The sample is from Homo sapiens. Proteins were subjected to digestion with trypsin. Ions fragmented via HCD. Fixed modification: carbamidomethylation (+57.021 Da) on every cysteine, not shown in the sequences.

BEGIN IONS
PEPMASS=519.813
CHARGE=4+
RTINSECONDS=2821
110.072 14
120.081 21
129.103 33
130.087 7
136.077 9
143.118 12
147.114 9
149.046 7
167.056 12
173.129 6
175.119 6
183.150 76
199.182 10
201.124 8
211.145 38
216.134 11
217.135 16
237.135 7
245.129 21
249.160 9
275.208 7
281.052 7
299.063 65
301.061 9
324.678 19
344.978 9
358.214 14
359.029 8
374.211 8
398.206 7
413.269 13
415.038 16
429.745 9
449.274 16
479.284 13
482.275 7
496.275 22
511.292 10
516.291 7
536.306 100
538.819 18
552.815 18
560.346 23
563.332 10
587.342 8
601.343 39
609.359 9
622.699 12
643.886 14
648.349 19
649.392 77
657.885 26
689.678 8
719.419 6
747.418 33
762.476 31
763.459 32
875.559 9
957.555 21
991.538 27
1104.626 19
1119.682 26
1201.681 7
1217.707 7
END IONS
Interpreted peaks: {"536.306": "y5", "649.392": "y6", "183.150": "a2", "601.343": "b11++", "211.145": "b2", "129.103": "y1-H2O", "762.476": "y7", "657.885": "b12++", "1119.682": "y10", "560.346": "y10++", "120.081": "F immonium", "957.555": "b9", "245.129": "int. PF", "648.349": "int. PNSVIH", "449.274": "y4", "217.135": "y6+++", "358.214": "int. PFI", "110.072": "H immonium", "479.284": "b9++", "622.699": "y17+++", "216.134": "y4-H2O++", "511.292": "int. PNSVI", "429.745": "b8++", "147.114": "y1", "875.559": "y8", "201.124": "int. IS", "275.208": "y2", "398.206": "int. PNSV", "237.135": "int. HV", "130.087": "y1-NH3", "1201.681": "b11", "173.129": "int. IS-CO"}
Possible identities:
  PLPNSVIHVPFIIISSSKK - 0.99
PTMs: none
Chemical formula: C98H162N24O25
Theoretical neutral mass: 2075.2143 Da
Taxon: Homo sapiens
Observed mass: 2075.223 Da